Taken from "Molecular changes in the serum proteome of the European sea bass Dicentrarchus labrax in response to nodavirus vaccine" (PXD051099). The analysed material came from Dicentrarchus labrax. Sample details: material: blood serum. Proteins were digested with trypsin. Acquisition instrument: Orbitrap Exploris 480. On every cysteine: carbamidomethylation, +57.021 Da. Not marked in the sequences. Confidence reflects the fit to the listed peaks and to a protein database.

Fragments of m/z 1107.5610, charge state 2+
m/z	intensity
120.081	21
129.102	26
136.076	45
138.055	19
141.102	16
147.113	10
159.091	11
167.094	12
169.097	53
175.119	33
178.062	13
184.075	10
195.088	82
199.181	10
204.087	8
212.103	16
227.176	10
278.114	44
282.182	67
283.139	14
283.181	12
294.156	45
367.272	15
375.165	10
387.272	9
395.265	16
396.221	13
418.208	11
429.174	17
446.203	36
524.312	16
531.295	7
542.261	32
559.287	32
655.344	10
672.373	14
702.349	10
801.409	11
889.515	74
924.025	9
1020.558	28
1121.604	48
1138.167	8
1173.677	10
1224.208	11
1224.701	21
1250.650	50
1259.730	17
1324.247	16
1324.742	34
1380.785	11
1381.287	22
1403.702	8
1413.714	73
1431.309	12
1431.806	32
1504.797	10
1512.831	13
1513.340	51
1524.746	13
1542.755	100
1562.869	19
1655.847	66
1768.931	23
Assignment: YNPALIEYETMPIYELVR [secure, 99%]
Calculated monoisotopic mass: 2213.1078 Da
Precursor error: -0.2 ppm
Cleavages seen: 12 of 17
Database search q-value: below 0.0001
Species: Dicentrarchus labrax
Neutral mass: 2213.107 Da
Order taken from the database: Y1-N2, P12-E15, L16-V17
Marked peaks: 136.076 Imm-Y, 141.102 internal PA-CO, 169.097 internal PA, 175.119 y1+, 199.181 internal LI-CO, 212.103 internal NP, 227.176 internal LI, 278.114 b2+, 282.182 internal PAL, 283.139 internal NPA, 375.165 b3+, 387.272 y3+, 395.265 internal PALI, 418.208 a4+, 429.174 b4-NH3+, 446.203 b4+, 524.312 internal PALIE, 531.295 a5+, 542.261 b5-NH3+, 559.287 b5+, 655.344 b6-NH3+, 672.373 b6+, 801.409 b7+, 889.515 y7+, 1020.558 y8+, 1121.604 y9+, 1250.650 y10+, 1413.714 y11+, 1524.746 y12-H2O+, 1542.755 y12+, 1655.847 y13+, 1768.931 y14+